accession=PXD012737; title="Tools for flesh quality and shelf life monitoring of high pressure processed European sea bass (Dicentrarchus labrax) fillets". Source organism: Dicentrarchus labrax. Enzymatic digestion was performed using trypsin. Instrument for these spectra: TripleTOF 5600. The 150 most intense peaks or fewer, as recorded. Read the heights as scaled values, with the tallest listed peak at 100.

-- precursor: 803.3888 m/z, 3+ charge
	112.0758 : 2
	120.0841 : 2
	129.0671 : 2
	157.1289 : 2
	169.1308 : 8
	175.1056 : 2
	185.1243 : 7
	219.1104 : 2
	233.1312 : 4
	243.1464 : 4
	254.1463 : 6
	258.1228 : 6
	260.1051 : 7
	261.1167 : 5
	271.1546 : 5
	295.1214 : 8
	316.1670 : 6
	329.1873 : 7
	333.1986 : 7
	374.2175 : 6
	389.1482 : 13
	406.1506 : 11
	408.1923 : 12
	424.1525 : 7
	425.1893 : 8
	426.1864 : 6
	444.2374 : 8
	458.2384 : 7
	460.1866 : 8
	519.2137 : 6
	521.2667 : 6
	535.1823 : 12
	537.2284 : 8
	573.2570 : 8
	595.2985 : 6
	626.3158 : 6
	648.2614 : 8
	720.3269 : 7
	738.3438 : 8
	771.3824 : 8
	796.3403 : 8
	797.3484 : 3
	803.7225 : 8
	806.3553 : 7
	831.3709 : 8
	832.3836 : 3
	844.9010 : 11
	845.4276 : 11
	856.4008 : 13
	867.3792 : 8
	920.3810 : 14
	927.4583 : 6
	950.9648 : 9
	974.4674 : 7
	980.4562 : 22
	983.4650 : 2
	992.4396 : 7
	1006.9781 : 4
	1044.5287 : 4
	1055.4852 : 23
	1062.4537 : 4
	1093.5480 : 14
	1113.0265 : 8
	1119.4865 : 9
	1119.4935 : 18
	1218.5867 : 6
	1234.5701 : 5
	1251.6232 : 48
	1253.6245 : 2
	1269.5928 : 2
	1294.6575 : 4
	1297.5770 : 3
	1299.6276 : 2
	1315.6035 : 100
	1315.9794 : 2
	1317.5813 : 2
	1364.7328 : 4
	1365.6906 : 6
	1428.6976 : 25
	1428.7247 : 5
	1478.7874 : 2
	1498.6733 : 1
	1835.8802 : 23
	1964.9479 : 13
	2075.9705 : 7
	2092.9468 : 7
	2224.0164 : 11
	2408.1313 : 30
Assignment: LAMQEFM(ox)ILPVGAANFHEAM(ox)R, 0.99
Mass error: -1.7 ppm
Measured neutral mass: 2407.145 Da
Order not shown by the fragments: L1-A2, F16-R21
Peak labels:
y12: 1315.60
y12-CH4SO: 1251.62
p: 2408.13
y13: 1428.70
y16: 1835.88
b8: 980.46
y10: 1119.49
y7: 920.38
b9: 1093.55
MQE internal: 389.15
y7-CH4SO: 856.40
y17: 1964.95
FM(ox)I internal: 408.19
y15^2+: 844.90
y19: 2224.02
AMQE internal: 460.19
y14^2+: 771.38
b5: 573.26
b7: 867.38
b6: 720.33
y6: 806.36
y18: 2092.95
b2: 185.12
EFM(ox) internal: 424.15
y17-NH3^2+: 974.47
y18-NH3: 2075.97
PVG internal: 254.15
b3: 316.17
y11: 1218.59
y9: 1062.45
y12-H2O: 1297.58